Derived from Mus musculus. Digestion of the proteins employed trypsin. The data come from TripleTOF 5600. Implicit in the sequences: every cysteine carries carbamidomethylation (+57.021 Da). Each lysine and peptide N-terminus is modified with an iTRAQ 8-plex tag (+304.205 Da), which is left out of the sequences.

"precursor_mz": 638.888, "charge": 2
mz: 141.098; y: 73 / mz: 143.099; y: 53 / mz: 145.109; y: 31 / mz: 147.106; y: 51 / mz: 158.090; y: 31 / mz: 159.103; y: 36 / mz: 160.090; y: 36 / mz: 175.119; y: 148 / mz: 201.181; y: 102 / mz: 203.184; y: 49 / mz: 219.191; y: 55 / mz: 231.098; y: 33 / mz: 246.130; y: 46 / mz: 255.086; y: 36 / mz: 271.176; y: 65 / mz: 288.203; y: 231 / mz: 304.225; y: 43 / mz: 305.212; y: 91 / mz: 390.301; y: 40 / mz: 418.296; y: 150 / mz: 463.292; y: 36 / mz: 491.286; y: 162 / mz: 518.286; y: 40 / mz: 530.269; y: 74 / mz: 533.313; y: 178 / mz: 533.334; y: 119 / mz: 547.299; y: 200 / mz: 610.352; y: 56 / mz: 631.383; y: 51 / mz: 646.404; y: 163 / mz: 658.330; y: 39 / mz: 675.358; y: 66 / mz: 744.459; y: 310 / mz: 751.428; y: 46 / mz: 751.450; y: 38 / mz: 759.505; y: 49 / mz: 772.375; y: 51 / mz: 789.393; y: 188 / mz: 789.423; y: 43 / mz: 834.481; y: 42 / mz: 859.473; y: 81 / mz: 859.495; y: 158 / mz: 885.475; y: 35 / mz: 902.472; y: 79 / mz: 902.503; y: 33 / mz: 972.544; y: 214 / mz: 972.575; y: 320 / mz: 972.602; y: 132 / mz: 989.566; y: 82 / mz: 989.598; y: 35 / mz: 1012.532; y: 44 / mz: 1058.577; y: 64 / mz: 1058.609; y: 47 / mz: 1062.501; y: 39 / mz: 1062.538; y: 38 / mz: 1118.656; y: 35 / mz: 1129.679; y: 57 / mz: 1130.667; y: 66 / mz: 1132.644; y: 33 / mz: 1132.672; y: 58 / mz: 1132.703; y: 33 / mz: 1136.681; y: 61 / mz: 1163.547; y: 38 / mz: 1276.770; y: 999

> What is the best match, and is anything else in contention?
IDILTELR [0.99]

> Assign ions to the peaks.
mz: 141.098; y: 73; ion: n/a / mz: 143.099; y: 53; ion: n/a / mz: 145.109; y: 31; ion: n/a / mz: 147.106; y: 51; ion: n/a / mz: 158.090; y: 31; ion: y(1)-17 / mz: 159.103; y: 36; ion: n/a / mz: 160.090; y: 36; ion: n/a / mz: 175.119; y: 148; ion: y(1) / mz: 201.181; y: 102; ion: n/a / mz: 203.184; y: 49; ion: n/a / mz: 219.191; y: 55; ion: n/a / mz: 231.098; y: 33; ion: n/a / mz: 246.130; y: 46; ion: n/a / mz: 255.086; y: 36; ion: n/a / mz: 271.176; y: 65; ion: y(2)-17 / mz: 288.203; y: 231; ion: y(2) / mz: 304.225; y: 43; ion: n/a / mz: 305.212; y: 91; ion: tag ion / mz: 390.301; y: 40; ion: a(1) / mz: 418.296; y: 150; ion: b(1) / mz: 463.292; y: 36; ion: n/a / mz: 491.286; y: 162; ion: n/a / mz: 518.286; y: 40; ion: y(4) / mz: 530.269; y: 74; ion: n/a / mz: 533.313; y: 178; ion: n/a / mz: 533.334; y: 119; ion: b(2) / mz: 547.299; y: 200; ion: n/a / mz: 610.352; y: 56; ion: n/a / mz: 631.383; y: 51; ion: y(5) / mz: 646.404; y: 163; ion: b(3) / mz: 658.330; y: 39; ion: n/a / mz: 675.358; y: 66; ion: n/a / mz: 744.459; y: 310; ion: y(6) / mz: 751.428; y: 46; ion: n/a / mz: 751.450; y: 38; ion: n/a / mz: 759.505; y: 49; ion: b(4) / mz: 772.375; y: 51; ion: n/a / mz: 789.393; y: 188; ion: n/a / mz: 789.423; y: 43; ion: n/a / mz: 834.481; y: 42; ion: n/a / mz: 859.473; y: 81; ion: n/a / mz: 859.495; y: 158; ion: y(7) / mz: 885.475; y: 35; ion: n/a / mz: 902.472; y: 79; ion: n/a / mz: 902.503; y: 33; ion: n/a / mz: 972.544; y: 214; ion: n/a / mz: 972.575; y: 320; ion: n/a / mz: 972.602; y: 132; ion: n/a / mz: 989.566; y: 82; ion: b(6) / mz: 989.598; y: 35; ion: n/a / mz: 1012.532; y: 44; ion: n/a / mz: 1058.577; y: 64; ion: n/a / mz: 1058.609; y: 47; ion: n/a / mz: 1062.501; y: 39; ion: n/a / mz: 1062.538; y: 38; ion: n/a / mz: 1118.656; y: 35; ion: n/a / mz: 1129.679; y: 57; ion: n/a / mz: 1130.667; y: 66; ion: n/a / mz: 1132.644; y: 33; ion: n/a / mz: 1132.672; y: 58; ion: n/a / mz: 1132.703; y: 33; ion: n/a / mz: 1136.681; y: 61; ion: n/a / mz: 1163.547; y: 38; ion: n/a / mz: 1276.770; y: 999; ion: prec

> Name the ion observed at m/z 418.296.
Ion b(1) is the peak at m/z 418.296: the first residue (I), charge 1+.

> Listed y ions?
y1, y2, y4, y5, y6 and y7.

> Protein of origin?
Kinesin-like protein KIF2A (Kif2a, P28740), residues 670 to 677.